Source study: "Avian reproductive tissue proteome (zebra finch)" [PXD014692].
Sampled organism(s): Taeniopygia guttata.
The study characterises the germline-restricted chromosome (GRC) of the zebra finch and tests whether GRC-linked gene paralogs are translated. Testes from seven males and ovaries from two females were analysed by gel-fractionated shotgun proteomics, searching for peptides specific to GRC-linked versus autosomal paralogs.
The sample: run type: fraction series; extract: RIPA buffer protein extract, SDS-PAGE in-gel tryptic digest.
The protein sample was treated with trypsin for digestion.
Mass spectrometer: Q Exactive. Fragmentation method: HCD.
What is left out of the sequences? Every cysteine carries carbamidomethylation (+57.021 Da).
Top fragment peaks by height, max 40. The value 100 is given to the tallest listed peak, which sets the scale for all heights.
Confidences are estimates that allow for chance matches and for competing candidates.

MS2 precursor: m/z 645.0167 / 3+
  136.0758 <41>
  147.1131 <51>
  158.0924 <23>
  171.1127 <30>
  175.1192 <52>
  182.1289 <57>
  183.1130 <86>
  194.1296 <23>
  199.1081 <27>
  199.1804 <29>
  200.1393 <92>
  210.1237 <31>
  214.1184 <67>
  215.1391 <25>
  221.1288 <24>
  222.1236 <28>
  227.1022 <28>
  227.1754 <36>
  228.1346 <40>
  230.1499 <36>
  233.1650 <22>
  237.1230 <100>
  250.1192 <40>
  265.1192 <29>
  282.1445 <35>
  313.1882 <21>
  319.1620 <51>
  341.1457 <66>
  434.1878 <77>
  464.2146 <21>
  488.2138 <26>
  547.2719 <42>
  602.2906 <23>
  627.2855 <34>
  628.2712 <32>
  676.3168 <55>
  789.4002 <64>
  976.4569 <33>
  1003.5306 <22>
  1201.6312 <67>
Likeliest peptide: QVAGFTKPTTIIELDGDK
Probability correct: 0.99
Alternatives: none found
Elemental formula: C86H141N21O29; Error: +4.1 ppm; Share of listed intensity explained: 37%; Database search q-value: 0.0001; Order not shown by the fragments: Q1-V2, A3-K7, P8-T9, T10-I11, G16-D17
Marked peaks: a(2) 200.1393 | y(4) 434.1878 | y(11) 1201.6312 | y(7) 789.4002 | y(6) 676.3168 | y(3) 319.1620 | y(1) 147.1131 | y(5) 547.2719 | b(2) 228.1346 | b(3)-NH3 282.1445 | b(2)-H2O 210.1237 | y(9) 1003.5306